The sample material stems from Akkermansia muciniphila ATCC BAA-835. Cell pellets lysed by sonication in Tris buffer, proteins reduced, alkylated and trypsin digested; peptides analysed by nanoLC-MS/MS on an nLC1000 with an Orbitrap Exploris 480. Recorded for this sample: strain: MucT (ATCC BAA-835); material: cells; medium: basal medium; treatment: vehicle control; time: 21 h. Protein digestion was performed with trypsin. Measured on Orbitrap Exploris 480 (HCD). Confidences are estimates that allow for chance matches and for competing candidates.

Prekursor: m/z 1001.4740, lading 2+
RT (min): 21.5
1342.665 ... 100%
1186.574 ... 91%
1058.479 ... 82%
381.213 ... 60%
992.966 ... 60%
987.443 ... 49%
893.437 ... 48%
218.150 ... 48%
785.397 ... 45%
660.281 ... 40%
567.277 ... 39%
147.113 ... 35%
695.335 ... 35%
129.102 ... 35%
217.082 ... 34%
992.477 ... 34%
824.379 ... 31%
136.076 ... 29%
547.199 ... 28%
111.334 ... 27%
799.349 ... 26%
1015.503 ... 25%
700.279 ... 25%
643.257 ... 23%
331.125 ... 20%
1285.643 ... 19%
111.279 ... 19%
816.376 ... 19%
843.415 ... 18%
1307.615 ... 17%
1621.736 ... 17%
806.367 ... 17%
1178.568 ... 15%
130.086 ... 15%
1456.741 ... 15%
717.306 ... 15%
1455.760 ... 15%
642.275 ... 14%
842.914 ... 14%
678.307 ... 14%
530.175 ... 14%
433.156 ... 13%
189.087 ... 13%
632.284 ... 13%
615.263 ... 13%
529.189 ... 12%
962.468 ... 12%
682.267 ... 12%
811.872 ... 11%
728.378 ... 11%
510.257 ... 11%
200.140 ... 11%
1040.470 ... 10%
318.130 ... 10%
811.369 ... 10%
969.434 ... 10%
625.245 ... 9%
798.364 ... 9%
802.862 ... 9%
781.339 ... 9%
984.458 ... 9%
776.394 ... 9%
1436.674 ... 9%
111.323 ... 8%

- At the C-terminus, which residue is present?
  The residue is lysine (K).

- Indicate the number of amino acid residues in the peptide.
  It has 18 residues.

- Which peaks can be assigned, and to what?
  y_1-H2O 129.102 | y_1-NH3 130.086 | imm Y 136.076 | y_1 147.113 | a_2 189.087 | y_2-H2O 200.140 | b_2 217.082 | y_2 218.150 | b_3 318.130 | internal TDN 331.125 | y_3 381.213 | b_4 433.156 | y_4 510.257 | b_5-H2O 529.189 | b_5-NH3 530.175 | b_5 547.199 | y_5 567.277 | a_6 632.284 | b_6-H2O 642.275 | b_6-NH3 643.257 | b_6 660.281 | y_6-NH3 678.307 | y_6 695.335 | b_7-NH3 700.279 | b_7 717.306 | y_13 2+ 728.378 | y_14-H2O 2+ 776.394 | y_14 2+ 785.397 | b_8-H2O 798.364 | b_8-NH3 799.349 | b_15-NH3 2+ 802.862 | y_7-H2O 806.367 | b_15 2+ 811.369 | b_15 2+ 13C 811.872 | b_8 816.376 | y_7 824.379 | y_15 2+ 842.914 | y_15 2+ 13C 843.415 | y_16 2+ 893.437 | y_8-H2O 969.434 | y_8 987.443 | precursor-H2O 2+ 992.477 | precursor-NH3 2+ 992.966 | b_10 1015.503 | y_9-H2O 1040.470 | y_9 1058.479 | b_11 1178.568 | y_10 1186.574 | y_11 1285.643 | b_12 1307.615 | y_12 1342.665 | y_13 1455.760 | b_15 1621.736

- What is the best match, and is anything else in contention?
  #1 SETDNLGVKAYEQGEYAK: confident, 99%

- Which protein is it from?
  TPR repeat-containing protein (Amuc_1776, B2UMN8), residues 578 to 595.